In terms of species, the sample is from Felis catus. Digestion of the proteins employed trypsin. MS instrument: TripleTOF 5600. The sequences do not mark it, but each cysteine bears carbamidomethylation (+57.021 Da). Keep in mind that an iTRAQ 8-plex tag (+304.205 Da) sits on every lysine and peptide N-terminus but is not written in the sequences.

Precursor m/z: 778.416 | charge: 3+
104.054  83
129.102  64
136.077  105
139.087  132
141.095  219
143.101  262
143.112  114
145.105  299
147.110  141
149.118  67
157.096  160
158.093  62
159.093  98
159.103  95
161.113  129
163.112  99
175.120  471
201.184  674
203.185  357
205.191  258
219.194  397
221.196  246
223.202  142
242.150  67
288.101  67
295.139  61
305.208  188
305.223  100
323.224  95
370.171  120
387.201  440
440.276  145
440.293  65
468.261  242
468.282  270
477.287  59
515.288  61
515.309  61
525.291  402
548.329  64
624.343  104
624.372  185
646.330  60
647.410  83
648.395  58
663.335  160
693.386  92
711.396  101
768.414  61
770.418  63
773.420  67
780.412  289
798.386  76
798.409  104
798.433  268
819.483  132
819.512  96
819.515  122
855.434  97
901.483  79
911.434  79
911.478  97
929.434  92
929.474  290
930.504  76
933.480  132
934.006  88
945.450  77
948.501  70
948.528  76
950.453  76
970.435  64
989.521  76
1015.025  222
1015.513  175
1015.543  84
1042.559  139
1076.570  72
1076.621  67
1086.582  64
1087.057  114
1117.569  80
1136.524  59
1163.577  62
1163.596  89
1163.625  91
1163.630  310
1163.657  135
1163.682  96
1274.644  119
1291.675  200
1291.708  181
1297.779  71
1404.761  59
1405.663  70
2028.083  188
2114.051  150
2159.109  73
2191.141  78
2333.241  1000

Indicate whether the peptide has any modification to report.
No, there is none to report.

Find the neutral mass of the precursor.
2332.226 Da [(m/z − 1.00728) × 3].

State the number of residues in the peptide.
Residue count: 15.

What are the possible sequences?
YGVSSMIQSQEKPDR (very strong)

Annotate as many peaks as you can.
104.054	M immonium
136.077	Y immonium
158.093	y1-NH3
175.120	y1
370.171	y3-NH3
387.201	y3
440.276	a1
468.282	b1
525.291	b2
624.372	b3
693.386	b4-H2O
711.396	b4
768.414	y10++
780.412	b5-H2O
798.433	b5
819.512	y4
855.434	y12++
901.483	a6
929.474	b6
933.480	y14++
948.528	y5
1042.559	b7
1076.621	y6
1163.630	y7
1274.644	y8-NH3
1291.675	y8
1404.761	y9
2159.109	b14
2333.241	prec

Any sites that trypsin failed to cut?
Missed sites: 0.

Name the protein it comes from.
Aspartate--tRNA ligase, cytoplasmic (DARS1, A0ABI7YHC1), residues 29 to 43.

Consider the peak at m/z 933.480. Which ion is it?
m/z 933.480: y14++, the last 14 residues (GVSSMIQSQEKPDR), charge 2+.